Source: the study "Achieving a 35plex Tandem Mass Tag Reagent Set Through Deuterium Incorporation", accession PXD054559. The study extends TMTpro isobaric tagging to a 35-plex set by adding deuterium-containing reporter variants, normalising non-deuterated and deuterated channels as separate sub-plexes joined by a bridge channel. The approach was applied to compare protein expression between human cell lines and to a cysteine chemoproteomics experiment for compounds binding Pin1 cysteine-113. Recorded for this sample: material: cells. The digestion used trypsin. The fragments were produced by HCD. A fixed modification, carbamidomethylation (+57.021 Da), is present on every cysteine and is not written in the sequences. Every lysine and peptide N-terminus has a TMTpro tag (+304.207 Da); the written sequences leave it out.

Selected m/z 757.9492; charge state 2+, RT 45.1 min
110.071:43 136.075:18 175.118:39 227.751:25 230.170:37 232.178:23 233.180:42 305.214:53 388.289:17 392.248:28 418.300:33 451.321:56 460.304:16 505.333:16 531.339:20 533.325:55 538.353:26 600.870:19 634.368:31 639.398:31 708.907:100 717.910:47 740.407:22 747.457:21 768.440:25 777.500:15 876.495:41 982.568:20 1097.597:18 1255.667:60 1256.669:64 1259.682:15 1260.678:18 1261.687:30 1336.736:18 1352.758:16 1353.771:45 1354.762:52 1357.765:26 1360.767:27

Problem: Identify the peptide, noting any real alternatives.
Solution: LDTLETSK
Posterior probability: 99%

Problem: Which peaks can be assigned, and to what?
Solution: tag ion = 305.214 | b1 = 418.300 | y1 = 451.321 | a2 = 505.333 | b2 = 533.325 | y2 = 538.353 | b3 = 634.368 | y3 = 639.398 | b4 = 747.457 | y4 = 768.440 | b5 = 876.495 | y6 = 982.568 | y7 = 1097.597